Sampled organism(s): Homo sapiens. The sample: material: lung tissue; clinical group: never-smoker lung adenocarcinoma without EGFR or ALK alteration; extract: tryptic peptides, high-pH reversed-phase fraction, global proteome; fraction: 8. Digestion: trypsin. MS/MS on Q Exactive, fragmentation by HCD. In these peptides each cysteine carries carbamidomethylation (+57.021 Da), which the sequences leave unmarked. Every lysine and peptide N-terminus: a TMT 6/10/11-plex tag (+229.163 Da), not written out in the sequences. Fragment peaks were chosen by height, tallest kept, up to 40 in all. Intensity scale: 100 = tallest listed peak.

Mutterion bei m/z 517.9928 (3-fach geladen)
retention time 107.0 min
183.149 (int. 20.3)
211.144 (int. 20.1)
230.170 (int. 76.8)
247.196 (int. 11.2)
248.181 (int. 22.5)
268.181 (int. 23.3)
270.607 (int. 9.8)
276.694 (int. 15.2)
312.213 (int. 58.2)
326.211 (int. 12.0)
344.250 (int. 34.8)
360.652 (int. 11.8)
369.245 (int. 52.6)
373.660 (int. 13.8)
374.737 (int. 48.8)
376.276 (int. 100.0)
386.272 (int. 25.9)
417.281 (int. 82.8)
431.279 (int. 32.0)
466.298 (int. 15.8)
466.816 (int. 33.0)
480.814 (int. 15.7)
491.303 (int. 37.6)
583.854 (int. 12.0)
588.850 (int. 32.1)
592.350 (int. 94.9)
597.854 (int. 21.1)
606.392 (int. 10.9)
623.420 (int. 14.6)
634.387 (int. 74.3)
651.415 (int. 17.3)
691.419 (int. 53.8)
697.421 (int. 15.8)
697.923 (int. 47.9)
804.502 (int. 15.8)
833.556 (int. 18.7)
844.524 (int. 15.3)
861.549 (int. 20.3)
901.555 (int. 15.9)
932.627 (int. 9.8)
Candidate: RPPAPLVTDK
Confidence: secure, 99%
Formula: C65[13C]8H124N16[15N]2O18
Precursor error: +1.0 ppm
Explained intensity: 62%
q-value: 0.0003
Organism: Homo sapiens
Observed mass: 1550.957 Da
Residues the ladder does not order: P2-A4
Assigned peaks: 183.149 [int. PL-28], 211.144 [int. PL], 230.170 [intact tag], 326.211 [b4^2+], 374.737 [b5^2+], 376.276 [y1], 386.272 [b1], 431.279 [b6^2+], 466.298 [b2-17], 480.814 [b7^2+], 491.303 [y2], 583.854 [y9^2+], 588.850 [b9^2+], 592.350 [y3], 623.420 [a4], 634.387 [b4-17], 651.415 [b4], 691.419 [y4], 804.502 [y5], 833.556 [a6], 844.524 [b6-17], 861.549 [b6], 901.555 [y6]